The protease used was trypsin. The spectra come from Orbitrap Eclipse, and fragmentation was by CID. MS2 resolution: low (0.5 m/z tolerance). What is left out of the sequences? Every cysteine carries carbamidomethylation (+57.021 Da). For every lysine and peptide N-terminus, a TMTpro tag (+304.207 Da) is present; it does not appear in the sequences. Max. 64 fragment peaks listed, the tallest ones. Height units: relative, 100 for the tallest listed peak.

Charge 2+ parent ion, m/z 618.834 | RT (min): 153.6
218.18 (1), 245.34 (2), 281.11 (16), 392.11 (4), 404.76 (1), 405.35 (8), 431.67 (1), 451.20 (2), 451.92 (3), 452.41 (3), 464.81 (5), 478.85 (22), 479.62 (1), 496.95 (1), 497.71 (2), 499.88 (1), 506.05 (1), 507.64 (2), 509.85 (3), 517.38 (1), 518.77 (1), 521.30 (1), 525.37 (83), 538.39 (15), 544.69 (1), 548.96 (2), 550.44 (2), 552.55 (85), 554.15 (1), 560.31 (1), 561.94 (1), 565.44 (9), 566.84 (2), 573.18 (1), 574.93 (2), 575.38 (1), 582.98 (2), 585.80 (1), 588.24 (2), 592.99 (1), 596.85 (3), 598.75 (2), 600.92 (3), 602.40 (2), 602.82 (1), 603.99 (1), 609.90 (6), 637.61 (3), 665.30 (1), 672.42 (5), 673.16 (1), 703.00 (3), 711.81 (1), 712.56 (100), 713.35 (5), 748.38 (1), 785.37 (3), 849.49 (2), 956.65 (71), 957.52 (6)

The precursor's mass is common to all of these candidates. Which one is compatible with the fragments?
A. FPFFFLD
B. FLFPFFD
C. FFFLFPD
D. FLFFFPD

B - FLFPFFD. Tally of matched b and y ions: 3 for A, 8 for B, 2 for C and 6 for D.

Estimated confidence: fairly high, 90%
Peak annotations: [(281.11, "y2 +FD"), (525.37, "y4 +PF"), (672.42, "y5 +F"), (785.37, "y6 +L"), (452.41, "b1 +F"), (565.44, "b2 +L"), (712.56, "b3 +F"), (956.65, "b5 +PF"), (609.90, "precursor-H2O++"), (957.52, "b5 isotope")]